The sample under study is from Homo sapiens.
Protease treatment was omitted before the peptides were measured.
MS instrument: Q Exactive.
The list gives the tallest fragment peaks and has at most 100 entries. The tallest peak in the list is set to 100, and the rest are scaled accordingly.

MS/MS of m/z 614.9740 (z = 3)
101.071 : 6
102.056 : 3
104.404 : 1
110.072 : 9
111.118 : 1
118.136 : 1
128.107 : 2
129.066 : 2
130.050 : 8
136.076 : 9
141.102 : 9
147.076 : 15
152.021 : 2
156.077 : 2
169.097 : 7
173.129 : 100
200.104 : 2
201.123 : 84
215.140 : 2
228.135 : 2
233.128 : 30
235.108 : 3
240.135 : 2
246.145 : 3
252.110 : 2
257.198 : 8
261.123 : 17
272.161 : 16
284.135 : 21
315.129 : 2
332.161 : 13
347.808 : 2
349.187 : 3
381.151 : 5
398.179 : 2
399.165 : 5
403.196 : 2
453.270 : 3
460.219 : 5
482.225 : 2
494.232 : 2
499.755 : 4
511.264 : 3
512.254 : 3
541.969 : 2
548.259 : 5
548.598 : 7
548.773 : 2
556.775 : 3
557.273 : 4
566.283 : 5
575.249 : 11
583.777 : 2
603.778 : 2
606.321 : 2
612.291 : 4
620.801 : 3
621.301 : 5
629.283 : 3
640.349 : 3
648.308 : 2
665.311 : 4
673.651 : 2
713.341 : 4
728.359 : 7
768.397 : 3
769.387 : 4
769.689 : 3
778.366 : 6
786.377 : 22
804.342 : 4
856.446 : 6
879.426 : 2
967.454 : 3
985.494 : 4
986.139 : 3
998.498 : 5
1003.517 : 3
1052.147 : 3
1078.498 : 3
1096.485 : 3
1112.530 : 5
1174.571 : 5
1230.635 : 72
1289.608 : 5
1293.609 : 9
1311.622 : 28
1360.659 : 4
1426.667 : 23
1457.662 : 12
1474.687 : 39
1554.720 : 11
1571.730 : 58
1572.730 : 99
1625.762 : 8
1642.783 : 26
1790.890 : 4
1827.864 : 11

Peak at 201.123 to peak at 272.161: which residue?
The peaks are 71.038 apart, matching alanine (A) with residue mass 71.037.

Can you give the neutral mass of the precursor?
Take the m/z, subtract 1.00728, multiply what remains by 3, and you get 1841.900 Da.

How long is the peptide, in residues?
Peptide length = 16 residues.

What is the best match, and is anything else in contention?
SLAPYAQDTQEKLNHQ
Estimated confidence: very strong

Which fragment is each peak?
y1 147.076, y2 284.135, y3 398.179, y4 511.264, y6 768.397, y9 1112.530, y9++ 556.775, y10++ 620.801, y11 1311.622, y12 1474.687, y13 1571.730, y13++ 786.377, y14 1642.783, b2 201.123, b3 272.161, y1-H2O 129.066, y1-NH3 130.050, y3-NH3 381.151, y4-NH3 494.232, y7-NH3 879.426, y9-NH3++ 548.259, y10-NH3++ 612.291, y11-H2O 1293.609, y12-NH3 1457.662, y13-NH3 1554.720, y14-NH3 1625.762, a2 173.129, internal-AP-CO 141.102, internal-AP 169.097, internal-AQ 200.104, internal-LN 228.135, internal-PY-CO 233.128, internal-YA 235.108, internal-NH 252.110, internal-PY 261.123, internal-AQD 315.129, internal-APY 332.161, internal-APYA 403.196, internal-PYAQ 460.219, internal-PYAQD 575.249, imm. Q 101.071, imm. E 102.056, imm. H 110.072, imm. Y 136.076, y13 iso1 1572.730

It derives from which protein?
Apolipoprotein A-IV (APOA4, P06727), residues 222 to 237.

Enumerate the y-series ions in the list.
y1, y2, y3, y4, y6, y9, y10, y11, y12, y13 and y14.

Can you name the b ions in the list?
b2 and b3.